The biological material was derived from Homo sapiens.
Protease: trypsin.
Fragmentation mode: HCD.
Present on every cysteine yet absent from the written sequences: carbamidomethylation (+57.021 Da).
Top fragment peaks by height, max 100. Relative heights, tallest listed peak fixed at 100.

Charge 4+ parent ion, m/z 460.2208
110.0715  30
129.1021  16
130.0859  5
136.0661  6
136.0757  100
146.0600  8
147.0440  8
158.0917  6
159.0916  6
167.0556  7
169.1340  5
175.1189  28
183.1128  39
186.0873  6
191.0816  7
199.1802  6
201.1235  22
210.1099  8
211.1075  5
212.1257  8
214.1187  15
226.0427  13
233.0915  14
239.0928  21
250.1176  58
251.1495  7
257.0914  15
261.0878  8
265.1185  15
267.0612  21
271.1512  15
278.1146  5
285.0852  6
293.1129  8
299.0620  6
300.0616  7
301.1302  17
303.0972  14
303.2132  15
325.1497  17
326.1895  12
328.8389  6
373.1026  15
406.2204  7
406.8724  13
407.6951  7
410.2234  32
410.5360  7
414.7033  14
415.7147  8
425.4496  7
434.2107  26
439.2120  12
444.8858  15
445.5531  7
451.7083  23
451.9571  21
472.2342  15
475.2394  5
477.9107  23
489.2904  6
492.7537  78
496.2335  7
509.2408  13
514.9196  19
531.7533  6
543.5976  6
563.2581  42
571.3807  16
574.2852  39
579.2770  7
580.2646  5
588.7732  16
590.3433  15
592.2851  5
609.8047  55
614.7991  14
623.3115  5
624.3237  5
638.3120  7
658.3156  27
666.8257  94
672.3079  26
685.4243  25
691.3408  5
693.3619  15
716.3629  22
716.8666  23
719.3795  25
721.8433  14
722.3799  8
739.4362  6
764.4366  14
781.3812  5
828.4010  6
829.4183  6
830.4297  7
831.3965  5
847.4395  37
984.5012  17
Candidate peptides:
  NYEVNAYHQETWKR, high, 99%
Elemental formula: C82H116N24O25
Mass error: -0.1 ppm
Explained intensity: 50%
Bonds covered: 12 of 13
Source protein: Zinc finger protein 404 (ZNF404, Q494X3)
Protein positions: 62-75
Residues whose order the peaks leave open: N1-Y2
What each peak is:
175.12  y1
303.21  y2
489.29  y3
590.34  y4
719.38  y5
847.44  y6
984.50  y7
492.75  y7(2+)
328.84  y7(3+)
574.29  y8(2+)
609.80  y9(2+)
406.87  y9(3+)
666.83  y10(2+)
444.89  y10(3+)
716.36  y11(2+)
477.91  y11(3+)
278.11  b2
158.09  y1-NH3
415.71  y6-NH3(2+)
658.32  y10-NH3(2+)
261.09  b2-NH3
250.12  a2
186.09  int. NA
214.12  int. VN
265.12  int. YE-CO
293.11  int. YE
301.13  int. YH
110.07  H immonium
136.08  Y immonium
159.09  W immonium
716.87  y11(2+) iso1